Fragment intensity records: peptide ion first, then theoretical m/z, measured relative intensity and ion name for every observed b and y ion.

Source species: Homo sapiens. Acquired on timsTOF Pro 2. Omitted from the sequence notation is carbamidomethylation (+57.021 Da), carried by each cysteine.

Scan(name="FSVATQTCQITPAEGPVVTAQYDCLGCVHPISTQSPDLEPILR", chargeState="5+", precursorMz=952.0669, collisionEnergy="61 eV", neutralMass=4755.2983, mass=[235.108, 288.203, 401.287, 405.213, 428.250, 498.340, 627.382, 634.320, 735.367, 740.466, 783.430, 851.960, 855.493, 895.398, 952.546, 981.509, 1010.020, 1023.456, 1039.578, 1066.562, 1136.541, 1146.577, 1167.637, 1204.091, 1237.588, 1268.684, 1285.623, 1349.652, 1355.717, 1468.801, 1485.228, 1565.853, 1611.800, 1702.912, 1801.981, 1902.887], abundance=[0.50, 0.59, 0.43, 0.34, 0.30, 0.53, 0.26, 0.29, 0.44, 0.66, 0.47, 1.00, 0.34, 0.24, 0.44, 0.86, 0.47, 0.36, 0.31, 0.35, 0.20, 0.49, 0.38, 0.49, 0.22, 0.32, 0.17, 0.29, 0.21, 0.24, 0.25, 0.59, 0.41, 0.11, 0.34, 0.25], ion=["b2", "y2", "y3", "b4", "y7++", "y4", "y5", "b6", "b7", "y6", "y14++", "y15++", "y7", "b8", "y8", "y17++", "y18++", "b9", "y9", "y19++", "b10", "y20++", "y10", "y21++", "b11", "y11", "y22++", "y23++", "y12", "y13", "y26++", "y14", "y29++", "y15", "y16", "b35++"])

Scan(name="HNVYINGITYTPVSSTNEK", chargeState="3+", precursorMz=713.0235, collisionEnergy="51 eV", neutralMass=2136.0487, mass=[252.109, 351.178, 390.198, 491.246, 514.241, 578.278, 627.325, 665.310, 687.346, 741.368, 764.378, 798.389, 812.415, 861.431, 911.473, 962.479, 1012.521, 1125.542, 1226.590], abundance=[0.45, 0.60, 0.53, 0.57, 1.00, 0.32, 0.38, 0.43, 0.24, 0.41, 0.66, 0.46, 0.41, 0.72, 0.34, 0.35, 0.12, 0.14, 0.26], ion=["b2", "b3", "y3", "y4", "b4", "y5", "b5", "y6", "b12++", "b6", "y7", "b7", "y15++", "y8", "b8", "y9", "b9", "y10", "y11"])

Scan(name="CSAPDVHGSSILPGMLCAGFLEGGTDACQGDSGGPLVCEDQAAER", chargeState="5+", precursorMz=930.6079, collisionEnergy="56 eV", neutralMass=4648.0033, mass=[319.107, 531.187, 574.294, 661.314, 689.321, 689.825, 744.841, 767.314, 802.354, 891.902, 978.395, 998.400, 1010.428, 1077.463, 1111.484, 1190.547, 1224.568, 1287.600, 1344.621, 1378.642, 1401.643, 1509.682, 1622.766, 1788.782, 1869.829], abundance=[0.65, 0.61, 0.44, 0.32, 0.73, 1.00, 0.70, 0.56, 0.44, 0.32, 0.36, 0.52, 0.66, 0.16, 0.39, 0.10, 0.34, 0.30, 0.35, 0.17, 0.39, 0.07, 0.07, 0.45, 0.07], ion=["b3", "b5", "y5", "b13++", "y6", "b14++", "y14++", "b7", "y15++", "b17++", "y8", "b10", "y19++", "y9", "b11", "y10", "b12", "y11", "y12", "b14", "y13", "b15", "b16", "y17", "y36++"])

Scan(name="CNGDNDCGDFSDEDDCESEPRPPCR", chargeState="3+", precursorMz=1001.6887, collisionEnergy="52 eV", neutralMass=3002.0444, mass=[275.081, 332.102, 447.129, 499.745, 529.255, 561.172, 564.267, 644.282, 676.199, 701.796, 759.309, 782.409, 823.830, 836.230, 881.344, 893.251, 924.860, 998.394, 1008.278, 1055.907, 1084.418, 1164.433, 1221.947, 1242.379, 1278.969, 1287.557, 1336.482, 1364.993, 1414.974, 1422.014, 1716.502], abundance=[0.51, 0.35, 0.32, 0.44, 0.31, 0.30, 0.37, 0.45, 0.40, 0.50, 1.00, 0.52, 0.64, 0.52, 0.36, 0.41, 0.47, 0.40, 0.31, 0.36, 0.34, 0.33, 0.78, 0.22, 0.33, 0.21, 0.34, 0.44, 0.40, 0.36, 0.27], ion=["b2", "b3", "b4", "y8++", "y4", "b5", "y9++", "y10++", "b6", "y11++", "y12++", "y6", "y13++", "b7", "y14++", "b8", "y15++", "y16++", "b9", "y17++", "y18++", "y19++", "y20++", "b11", "y21++", "y10", "y22++", "y23++", "b24++", "y24++", "b15"])

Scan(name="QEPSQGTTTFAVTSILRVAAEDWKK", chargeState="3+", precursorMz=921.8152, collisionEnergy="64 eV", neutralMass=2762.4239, mass=[275.208, 355.161, 461.287, 576.314, 705.357, 758.928, 776.394, 843.981, 847.431, 917.515, 946.499, 968.039, 1018.562, 1069.086, 1097.597, 1102.600, 1161.626, 1215.684, 1253.669, 1328.769, 1415.801, 1516.848, 1615.917, 1661.838, 1686.954, 1817.939, 1834.022, 1935.070], abundance=[0.81, 0.81, 0.72, 0.55, 0.71, 1.00, 0.50, 0.78, 0.44, 0.59, 0.58, 0.65, 0.87, 0.75, 0.91, 0.85, 0.23, 0.72, 0.66, 0.52, 0.32, 0.64, 0.13, 0.11, 0.47, 0.37, 0.50, 0.32], ion=["y2", "b3", "y3", "y4", "y5", "y13++", "y6", "y15++", "y7", "y16++", "y8", "y17++", "y18++", "y19++", "y20++", "y9", "y21++", "y10", "y23++", "y11", "y12", "y13", "y14", "b16", "y15", "b17", "y16", "y17"])

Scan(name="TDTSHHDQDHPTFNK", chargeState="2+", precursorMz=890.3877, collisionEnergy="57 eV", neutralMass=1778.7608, mass=[408.224, 509.272, 606.325, 679.279, 743.383, 794.306, 922.365, 986.469, 1037.392, 1101.496, 1174.451, 1238.555, 1271.504, 1462.646], abundance=[0.75, 0.56, 0.43, 0.11, 0.63, 0.59, 0.75, 1.00, 0.74, 0.77, 0.84, 0.70, 0.46, 0.37], ion=["y3", "y4", "y5", "b6", "y6", "b7", "b8", "y8", "b9", "y9", "b10", "y10", "b11", "y12"])

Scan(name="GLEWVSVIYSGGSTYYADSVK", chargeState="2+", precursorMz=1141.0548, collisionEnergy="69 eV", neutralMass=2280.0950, mass=[300.155, 333.213, 486.235, 585.303, 672.335, 682.341, 771.404, 946.452, 1033.484, 1147.527, 1234.559, 1397.622, 1510.706, 1696.807, 1795.875], abundance=[0.66, 0.80, 0.74, 0.30, 1.00, 0.48, 0.23, 0.75, 0.56, 0.68, 0.10, 0.54, 0.44, 0.10, 0.77], ion=["b3", "y3", "b4", "b5", "b6", "y6", "b7", "y8", "y9", "y11", "y12", "y13", "y14", "y16", "y17"])

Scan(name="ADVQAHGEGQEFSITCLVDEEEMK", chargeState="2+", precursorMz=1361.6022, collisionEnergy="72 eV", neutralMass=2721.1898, mass=[407.196, 485.235, 622.294, 665.281, 679.316, 780.308, 808.358, 865.380, 879.376, 992.461, 993.438, 1122.481, 1152.491, 1253.539, 1269.549, 1469.666, 1570.713, 1730.744], abundance=[0.10, 0.55, 1.00, 0.62, 0.22, 0.95, 0.63, 0.41, 0.54, 0.41, 0.68, 0.10, 0.45, 0.68, 0.81, 0.28, 0.46, 0.26], ion=["y3", "b5", "b6", "y5", "b7", "y6", "b8", "b9", "y7", "y8", "b10", "b11", "y9", "y10", "b12", "b14", "b15", "b16"])

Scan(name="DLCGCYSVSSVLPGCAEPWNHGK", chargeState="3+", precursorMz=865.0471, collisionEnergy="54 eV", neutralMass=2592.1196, mass=[341.193, 446.170, 455.236, 549.743, 578.254, 606.201, 626.780, 641.315, 683.322, 738.368, 769.264, 856.296, 867.411, 869.422, 938.448, 955.365, 1042.397, 1098.479, 1129.429, 1155.500, 1252.553, 1365.637, 1464.705, 1551.737, 1638.769, 1737.838], abundance=[0.46, 0.30, 0.57, 0.41, 0.55, 0.46, 0.52, 0.26, 0.49, 0.69, 0.42, 0.42, 0.41, 0.15, 0.29, 0.11, 0.48, 0.40, 0.54, 0.47, 1.00, 0.43, 0.20, 0.33, 0.31, 0.22], ion=["y3", "b4", "y4", "y9++", "y10++", "b5", "y11++", "y5", "y12++", "y6", "b6", "b7", "y7", "y16++", "y8", "b8", "b9", "y9", "b10", "y10", "y11", "y12", "y13", "y14", "y15", "y16"])